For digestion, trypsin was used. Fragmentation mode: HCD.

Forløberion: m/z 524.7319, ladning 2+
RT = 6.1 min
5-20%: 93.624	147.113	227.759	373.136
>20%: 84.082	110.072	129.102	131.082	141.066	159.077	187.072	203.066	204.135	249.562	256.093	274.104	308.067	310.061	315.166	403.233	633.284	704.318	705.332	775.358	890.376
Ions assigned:
mz,ion
84.082,imm. K-17
129.102,y1-18
131.082,a2
141.066,b2-18
147.113,y1
159.077,b2
187.072,int. DA
203.066,int. SD
204.135,y2
256.093,b3-18
274.104,b3
315.166,y3-17
373.136,int. DAAD
403.233,y4
633.284,y6
704.318,y7
775.358,y8
890.376,y9
Proposed peptide: ASDAADDAQGK [firm, 99%]
Mods: none
Elemental formula: C40H65N13O20
Theoretical neutral mass: 1047.4469 Da
Mass error: +2.3 ppm
Intensity explained: 84%
Residues whose order the peaks leave open: A1-S2, A8-Q9